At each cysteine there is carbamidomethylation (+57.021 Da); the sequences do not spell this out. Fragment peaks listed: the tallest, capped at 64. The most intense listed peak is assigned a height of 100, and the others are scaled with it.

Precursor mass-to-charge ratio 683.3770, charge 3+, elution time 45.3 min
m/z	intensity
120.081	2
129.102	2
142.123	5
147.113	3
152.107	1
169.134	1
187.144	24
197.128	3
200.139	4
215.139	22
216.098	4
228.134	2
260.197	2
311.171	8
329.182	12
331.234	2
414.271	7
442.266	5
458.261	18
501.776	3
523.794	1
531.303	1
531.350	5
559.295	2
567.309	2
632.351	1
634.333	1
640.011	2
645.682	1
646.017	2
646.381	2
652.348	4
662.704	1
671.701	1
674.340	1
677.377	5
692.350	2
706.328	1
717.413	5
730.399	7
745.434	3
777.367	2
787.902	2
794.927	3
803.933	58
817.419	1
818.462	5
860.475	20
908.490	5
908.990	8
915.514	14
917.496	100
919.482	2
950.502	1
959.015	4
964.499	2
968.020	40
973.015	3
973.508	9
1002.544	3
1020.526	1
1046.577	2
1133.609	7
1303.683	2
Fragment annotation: [(120.081, "imm(F)"), (129.102, "y1-H2O"), (147.113, "y1"), (187.144, "a2"), (197.128, "b2-H2O"), (200.139, "internal-NI-CO"), (215.139, "b2"), (216.098, "internal-TN"), (228.134, "internal-NI"), (260.197, "y2"), (311.171, "b3-H2O"), (329.182, "b3"), (331.234, "y3"), (414.271, "a4"), (442.266, "b4"), (458.261, "y9^2+"), (501.776, "y10^2+"), (523.794, "b9^2+"), (531.303, "internal-NIFR"), (531.350, "y5"), (567.309, "b10^2+"), (645.682, "y18^3+"), (646.017, "y18^3+ M+1"), (646.381, "y6"), (652.348, "y13^2+"), (677.377, "parent-H2O^3+"), (717.413, "y7"), (730.399, "y14^2+"), (745.434, "b6"), (794.927, "y15-H2O^2+"), (803.933, "y15^2+"), (818.462, "y8"), (860.475, "y16^2+"), (908.490, "y17-H2O^2+"), (908.990, "y17-NH3^2+"), (915.514, "y9"), (917.496, "y17^2+"), (959.015, "y18-H2O^2+"), (968.020, "y18^2+"), (1002.544, "y10"), (1046.577, "b9"), (1133.609, "b10"), (1303.683, "y13")]
Likeliest peptide: ITNIFRPGFSPTADSLALK (firm)
Modified residues: none
Molecular formula: C94H150N24O27
Calculated mass: 2047.1102 Da
Precursor mass error: -0.5 ppm
Backbone bonds with an ion: 15 of 18
Observed mass: 2047.109 Da

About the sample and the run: Experimental condition: run type: standard. Precursors were fragmented using HCD. Sample: chemically synthesised peptides.